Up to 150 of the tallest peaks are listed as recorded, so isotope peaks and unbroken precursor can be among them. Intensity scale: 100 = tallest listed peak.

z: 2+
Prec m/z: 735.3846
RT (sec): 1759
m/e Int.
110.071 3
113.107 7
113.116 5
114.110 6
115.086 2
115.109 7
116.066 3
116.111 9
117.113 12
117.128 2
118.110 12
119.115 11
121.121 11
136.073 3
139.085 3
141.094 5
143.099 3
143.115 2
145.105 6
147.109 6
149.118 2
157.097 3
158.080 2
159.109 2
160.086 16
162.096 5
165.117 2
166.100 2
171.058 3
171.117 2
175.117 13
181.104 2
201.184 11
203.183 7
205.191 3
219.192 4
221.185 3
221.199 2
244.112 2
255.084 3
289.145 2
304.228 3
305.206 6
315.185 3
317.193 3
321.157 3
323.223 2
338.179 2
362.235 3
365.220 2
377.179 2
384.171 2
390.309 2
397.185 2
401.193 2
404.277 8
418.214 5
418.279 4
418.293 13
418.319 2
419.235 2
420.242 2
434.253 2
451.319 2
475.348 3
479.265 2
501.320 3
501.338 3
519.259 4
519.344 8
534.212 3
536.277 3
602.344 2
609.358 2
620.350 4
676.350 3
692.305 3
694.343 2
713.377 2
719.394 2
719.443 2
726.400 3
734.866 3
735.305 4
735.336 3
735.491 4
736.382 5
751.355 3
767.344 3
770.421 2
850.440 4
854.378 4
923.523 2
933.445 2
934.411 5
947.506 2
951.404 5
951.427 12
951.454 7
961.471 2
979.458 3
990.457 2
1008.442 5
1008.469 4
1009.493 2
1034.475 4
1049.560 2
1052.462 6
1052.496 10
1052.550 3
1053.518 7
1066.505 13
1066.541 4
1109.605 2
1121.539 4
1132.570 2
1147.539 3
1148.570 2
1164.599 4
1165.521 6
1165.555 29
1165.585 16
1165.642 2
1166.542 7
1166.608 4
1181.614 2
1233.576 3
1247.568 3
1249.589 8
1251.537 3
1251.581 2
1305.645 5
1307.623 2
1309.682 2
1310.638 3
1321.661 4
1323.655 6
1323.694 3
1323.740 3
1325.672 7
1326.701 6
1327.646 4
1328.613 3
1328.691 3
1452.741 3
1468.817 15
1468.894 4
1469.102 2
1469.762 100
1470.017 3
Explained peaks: 175.12 is y(1) | 418.21 is y(3) | 767.34 is y(6) | 384.17 is y(6)²⁺ | 854.38 is y(7) | 951.43 is y(8) | 1052.50 is y(9) | 418.29 is b(1) | 519.34 is b(2) | 923.52 is b(6) | 1052.55 is b(7) | 401.19 is y(3)-NH3 | 692.31 is y(5)-H2O | 934.41 is y(8)-NH3 | 1034.48 is y(9)-H2O | 501.34 is b(2)-H2O | 1469.76 is prec | 136.07 is Y immonium | 113.11 is tag reporter | 113.12 is tag reporter | 114.11 is tag reporter | 115.11 is tag reporter | 116.11 is tag reporter | 117.11 is tag reporter | 118.11 is tag reporter | 119.12 is tag reporter | 121.12 is tag reporter
Best candidate: [+304.2054]-LTPSGYEWGR
Certainty: almost certain, 99%
Elemental formula: C60[13C]7H100N17[15N]O19
Monoisotopic mass: 1468.7617 Da
Error: -4.8 ppm
Intensity explained: 36%
From protein: Pre-mRNA-processing-splicing factor 8 (Prpf8, Q99PV0)
Location: 2230-2239
Taxon: Mus musculus
Measured neutral mass: 1468.755 Da
Order taken from the database: G5-Y6, W8-G9

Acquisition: Biological source: Mus musculus. Sample conditions: material: cultured fibroblast cells; time: 24 h treatment; medium: DMEM with 10% fetal bovine serum; mixed in run: normal NIH-3T3 and Ras-transformed NIH-3T3 cells treated with vehicle (DMSO), geldanamycin, PU-H71 or pochoxime A. The protein sample was treated with trypsin for digestion. The instrument in this experiment was TripleTOF 5600.